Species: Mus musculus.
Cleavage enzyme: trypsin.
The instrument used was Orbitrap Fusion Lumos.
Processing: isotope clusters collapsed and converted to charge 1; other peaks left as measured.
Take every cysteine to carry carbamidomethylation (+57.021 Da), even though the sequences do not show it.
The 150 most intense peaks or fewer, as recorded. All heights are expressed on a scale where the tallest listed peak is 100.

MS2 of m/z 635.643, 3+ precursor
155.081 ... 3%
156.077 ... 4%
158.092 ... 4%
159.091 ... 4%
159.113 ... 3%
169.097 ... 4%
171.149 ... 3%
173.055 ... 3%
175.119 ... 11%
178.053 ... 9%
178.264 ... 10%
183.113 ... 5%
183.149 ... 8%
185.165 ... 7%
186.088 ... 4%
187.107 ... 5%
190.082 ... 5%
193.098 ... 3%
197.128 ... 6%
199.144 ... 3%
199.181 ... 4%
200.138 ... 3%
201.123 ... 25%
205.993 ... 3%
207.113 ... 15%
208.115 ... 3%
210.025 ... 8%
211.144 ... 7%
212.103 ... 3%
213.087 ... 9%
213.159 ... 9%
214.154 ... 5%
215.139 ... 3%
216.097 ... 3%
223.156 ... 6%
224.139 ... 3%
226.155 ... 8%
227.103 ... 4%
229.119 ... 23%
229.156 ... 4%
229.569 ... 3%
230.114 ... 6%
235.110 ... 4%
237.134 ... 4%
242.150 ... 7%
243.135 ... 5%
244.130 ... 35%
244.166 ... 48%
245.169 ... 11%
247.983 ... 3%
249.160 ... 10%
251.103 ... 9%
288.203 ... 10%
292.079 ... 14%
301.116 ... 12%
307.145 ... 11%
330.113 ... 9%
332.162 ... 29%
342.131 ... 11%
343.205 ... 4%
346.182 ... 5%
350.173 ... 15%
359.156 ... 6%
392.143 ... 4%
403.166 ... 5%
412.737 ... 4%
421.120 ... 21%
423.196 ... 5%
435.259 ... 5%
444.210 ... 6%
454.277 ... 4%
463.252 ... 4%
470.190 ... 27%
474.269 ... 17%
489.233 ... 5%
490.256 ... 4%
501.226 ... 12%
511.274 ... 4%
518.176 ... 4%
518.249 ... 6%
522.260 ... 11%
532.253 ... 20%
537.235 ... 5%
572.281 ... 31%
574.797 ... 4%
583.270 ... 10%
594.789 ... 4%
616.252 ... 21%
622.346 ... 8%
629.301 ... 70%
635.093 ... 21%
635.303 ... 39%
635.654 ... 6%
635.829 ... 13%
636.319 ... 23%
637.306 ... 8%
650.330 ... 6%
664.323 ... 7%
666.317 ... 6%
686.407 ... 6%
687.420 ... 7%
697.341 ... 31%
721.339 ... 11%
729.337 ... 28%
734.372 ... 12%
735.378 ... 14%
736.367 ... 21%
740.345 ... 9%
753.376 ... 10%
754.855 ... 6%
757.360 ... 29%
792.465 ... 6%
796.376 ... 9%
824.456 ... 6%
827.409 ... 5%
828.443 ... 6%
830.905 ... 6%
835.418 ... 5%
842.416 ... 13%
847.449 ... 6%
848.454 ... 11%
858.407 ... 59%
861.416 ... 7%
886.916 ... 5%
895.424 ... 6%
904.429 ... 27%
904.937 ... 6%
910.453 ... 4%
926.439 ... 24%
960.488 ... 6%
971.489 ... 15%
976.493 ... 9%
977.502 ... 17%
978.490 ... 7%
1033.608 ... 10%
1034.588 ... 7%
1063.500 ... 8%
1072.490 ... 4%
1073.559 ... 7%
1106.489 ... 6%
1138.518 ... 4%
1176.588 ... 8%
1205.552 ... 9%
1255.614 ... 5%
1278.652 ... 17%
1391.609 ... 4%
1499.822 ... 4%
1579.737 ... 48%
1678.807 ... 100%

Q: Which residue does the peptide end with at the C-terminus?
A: K, that is, lysine.

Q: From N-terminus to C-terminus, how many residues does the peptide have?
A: 16 residues in total.

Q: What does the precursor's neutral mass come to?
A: 1903.907 Da, found by subtracting 1.00728 from the m/z and multiplying the difference by 3.

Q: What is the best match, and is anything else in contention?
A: DGQVHLFEHILN[Deamidated]GHCK, 0.99

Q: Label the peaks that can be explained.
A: 729.337 y6; 926.439 b8; 616.252 y5; 532.253 b9²⁺; 842.416 y7; 501.226 y4; 301.116 b3; 307.145 y2; 753.376 y12²⁺; 1063.500 b9; 1176.588 b10; 650.330 b6; 444.210 y3; 173.055 b2

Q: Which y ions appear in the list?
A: y2, y3, y4, y5, y6, y7 and y12.